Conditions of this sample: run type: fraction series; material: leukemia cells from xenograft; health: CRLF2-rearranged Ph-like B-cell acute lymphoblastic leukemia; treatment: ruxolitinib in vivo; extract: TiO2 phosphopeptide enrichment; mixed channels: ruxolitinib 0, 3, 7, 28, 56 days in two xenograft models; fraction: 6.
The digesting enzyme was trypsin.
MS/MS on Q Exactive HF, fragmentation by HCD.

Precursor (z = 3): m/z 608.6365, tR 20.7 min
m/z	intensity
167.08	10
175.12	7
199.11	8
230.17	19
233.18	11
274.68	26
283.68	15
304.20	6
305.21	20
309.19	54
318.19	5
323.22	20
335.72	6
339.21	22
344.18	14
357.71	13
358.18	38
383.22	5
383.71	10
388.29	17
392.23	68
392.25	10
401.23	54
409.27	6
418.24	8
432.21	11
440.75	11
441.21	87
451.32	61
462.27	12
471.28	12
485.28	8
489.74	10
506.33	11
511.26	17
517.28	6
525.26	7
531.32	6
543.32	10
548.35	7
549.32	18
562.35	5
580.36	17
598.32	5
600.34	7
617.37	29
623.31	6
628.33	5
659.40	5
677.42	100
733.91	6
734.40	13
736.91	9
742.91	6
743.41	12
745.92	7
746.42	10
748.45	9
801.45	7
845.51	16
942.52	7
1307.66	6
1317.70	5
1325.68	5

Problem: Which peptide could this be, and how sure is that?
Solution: (tmtpro)-SRS(ph)PS(ph)PAPEK(tmtpro) (very strong, 99%)

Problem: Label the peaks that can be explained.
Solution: 451.32 -> y1; 580.36 -> y2; 677.42 -> y3; 339.21 -> y3++; 748.45 -> y4; 845.51 -> y5; 392.25 -> b1; 548.35 -> b2; 274.68 -> b2++; 358.18 -> b3++; 562.35 -> y2-H2O; 659.40 -> y3-H2O; 531.32 -> b2-NH3; 617.37 -> b3-H3PO4; 309.19 -> b3-H3PO4++; 357.71 -> b4-H3PO4++; 441.21 -> b5-H3PO4++; 489.74 -> b6-H3PO4++; 525.26 -> b7-H3PO4++; 305.21 -> cleaved tag

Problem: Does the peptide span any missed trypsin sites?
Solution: 1 missed: after R2.

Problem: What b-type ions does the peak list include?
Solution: b1, b2 and b3.

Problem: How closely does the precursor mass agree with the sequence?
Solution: Theoretical m/z 608.6365; mass error 0.0 ppm.